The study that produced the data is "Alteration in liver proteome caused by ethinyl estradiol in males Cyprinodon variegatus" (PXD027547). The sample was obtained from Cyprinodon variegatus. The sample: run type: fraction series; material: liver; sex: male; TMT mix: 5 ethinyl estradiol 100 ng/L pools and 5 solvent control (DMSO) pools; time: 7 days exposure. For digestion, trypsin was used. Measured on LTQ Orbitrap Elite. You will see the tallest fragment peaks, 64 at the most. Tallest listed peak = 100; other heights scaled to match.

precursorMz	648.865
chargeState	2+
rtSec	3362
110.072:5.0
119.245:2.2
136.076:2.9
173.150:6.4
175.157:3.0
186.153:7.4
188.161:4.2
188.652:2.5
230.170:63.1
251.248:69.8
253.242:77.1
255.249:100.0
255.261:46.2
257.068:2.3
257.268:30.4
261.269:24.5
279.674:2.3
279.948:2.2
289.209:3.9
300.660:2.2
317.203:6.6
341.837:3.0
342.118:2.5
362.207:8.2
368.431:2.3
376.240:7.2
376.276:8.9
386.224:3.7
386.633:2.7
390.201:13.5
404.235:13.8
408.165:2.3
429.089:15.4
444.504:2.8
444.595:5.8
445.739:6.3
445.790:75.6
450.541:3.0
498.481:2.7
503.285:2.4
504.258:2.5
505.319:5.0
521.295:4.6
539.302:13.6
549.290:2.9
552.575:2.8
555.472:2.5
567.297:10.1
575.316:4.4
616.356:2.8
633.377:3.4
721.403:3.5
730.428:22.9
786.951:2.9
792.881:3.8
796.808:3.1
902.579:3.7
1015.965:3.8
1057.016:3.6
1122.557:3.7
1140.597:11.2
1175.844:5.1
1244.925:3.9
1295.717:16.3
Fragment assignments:
* 136.076 = imm. Y
* 230.170 = intact tag
* 289.209 = a1+
* 317.203 = b1+
* 376.240 = a2+
* 376.276 = y1+
* 386.224 = b2-H2O+
* 404.235 = b2+
* 505.319 = y2+
* 539.302 = a3+
* 549.290 = b3-H2O+
* 567.297 = b3+
* 616.356 = y3-NH3+
* 633.377 = y3+
* 730.428 = y4+
ID: (tmt)-SSYPQEK(tmt)
Confidence: 0.90
PTMs: a TMT 6/10/11-plex tag on the N-terminus and a TMT 6/10/11-plex tag on K7
Bonds covered: 6 of 6